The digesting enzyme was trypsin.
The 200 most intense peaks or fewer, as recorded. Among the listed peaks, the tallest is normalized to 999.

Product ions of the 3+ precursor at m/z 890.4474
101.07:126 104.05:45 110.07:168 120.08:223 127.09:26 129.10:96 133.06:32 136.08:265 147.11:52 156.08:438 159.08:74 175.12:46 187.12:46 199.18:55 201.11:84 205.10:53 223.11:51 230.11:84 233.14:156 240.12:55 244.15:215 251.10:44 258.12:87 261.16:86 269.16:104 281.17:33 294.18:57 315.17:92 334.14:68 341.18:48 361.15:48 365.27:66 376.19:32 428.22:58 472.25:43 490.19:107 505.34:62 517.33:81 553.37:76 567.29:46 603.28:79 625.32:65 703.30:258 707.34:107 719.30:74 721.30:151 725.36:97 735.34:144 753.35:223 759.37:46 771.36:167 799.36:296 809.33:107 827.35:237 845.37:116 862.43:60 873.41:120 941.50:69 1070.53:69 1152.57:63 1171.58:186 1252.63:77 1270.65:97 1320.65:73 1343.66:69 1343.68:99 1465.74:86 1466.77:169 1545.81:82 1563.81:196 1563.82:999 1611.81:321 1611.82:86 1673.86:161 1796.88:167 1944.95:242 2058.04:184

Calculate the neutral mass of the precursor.
Using (m/z − 1.00728) × 3, the mass is 2668.320 Da.

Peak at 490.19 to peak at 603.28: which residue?
Between the peaks lies a gap of 113.09, matching leucine or isoleucine (L/I), for which the residue mass is 113.08.

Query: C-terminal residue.
That is lysine (K).

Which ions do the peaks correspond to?
101.07  immonium Q
104.05  immonium M
110.07  immonium H
120.08  immonium F
129.10  y1-H2O
147.11  y1
205.10  a2
294.18  internal PPV
341.18  y6++
361.15  b3
376.19  internal FLD
490.19  b4
567.29  y5
603.28  b5
941.50  y8
1070.53  y9
1171.58  y10
1252.63  y11-H2O
1270.65  y11
1466.77  y13
1545.81  y14-H2O
1563.82  y14
1673.86  y15-H2O

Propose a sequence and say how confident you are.
MTQELFLDQPPVVTELFNHDAPK 0.99

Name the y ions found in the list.
y1, y5, y6, y8, y9, y10, y11, y13 and y14.

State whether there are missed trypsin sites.
Missed cleavages: none.